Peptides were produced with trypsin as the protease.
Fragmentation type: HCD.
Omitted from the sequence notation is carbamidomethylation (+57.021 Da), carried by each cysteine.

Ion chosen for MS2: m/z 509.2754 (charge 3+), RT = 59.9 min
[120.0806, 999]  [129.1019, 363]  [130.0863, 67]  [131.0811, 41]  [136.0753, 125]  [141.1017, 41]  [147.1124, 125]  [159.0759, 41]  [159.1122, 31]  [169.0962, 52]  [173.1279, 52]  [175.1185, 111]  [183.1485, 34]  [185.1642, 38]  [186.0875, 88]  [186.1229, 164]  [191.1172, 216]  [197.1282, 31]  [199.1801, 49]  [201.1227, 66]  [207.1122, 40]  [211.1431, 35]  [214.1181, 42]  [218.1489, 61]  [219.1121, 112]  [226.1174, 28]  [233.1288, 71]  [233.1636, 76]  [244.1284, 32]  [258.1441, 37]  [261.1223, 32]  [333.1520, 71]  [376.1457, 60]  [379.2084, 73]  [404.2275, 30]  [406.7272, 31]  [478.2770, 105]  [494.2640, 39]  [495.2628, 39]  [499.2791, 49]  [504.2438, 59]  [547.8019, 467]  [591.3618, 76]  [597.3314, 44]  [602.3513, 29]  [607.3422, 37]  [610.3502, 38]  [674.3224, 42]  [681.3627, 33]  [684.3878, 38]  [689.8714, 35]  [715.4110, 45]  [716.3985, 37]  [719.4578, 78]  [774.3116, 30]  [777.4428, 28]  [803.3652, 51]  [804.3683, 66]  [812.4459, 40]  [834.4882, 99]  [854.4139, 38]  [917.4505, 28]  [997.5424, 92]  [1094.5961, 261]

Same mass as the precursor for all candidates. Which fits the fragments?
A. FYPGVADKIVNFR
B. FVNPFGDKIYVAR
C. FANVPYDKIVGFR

(C)

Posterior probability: 0.99
Matched peaks:
Imm-F 120.08
Imm-Y 136.08
y1 175.12
int(AN) 186.09
int(NV-CO) 186.12
a2 191.12
int(VP) 197.13
int(NV) 214.12
b2 219.11
int(PY-CO) 233.13
int(DK) 244.13
int(PY) 261.12
b3 333.15
y3 379.21
y4 478.28
y8^2 499.28
int(PYDK) 504.24
y9^2 547.80
y5 591.36
y10^2 597.33
b6-H2O 674.32
y12-NH3^2 681.36
y12^2 689.87
int(PYDKIV) 716.40
y6 719.46
y7 834.49
b8-H2O 917.45
y8 997.54
y9 1094.60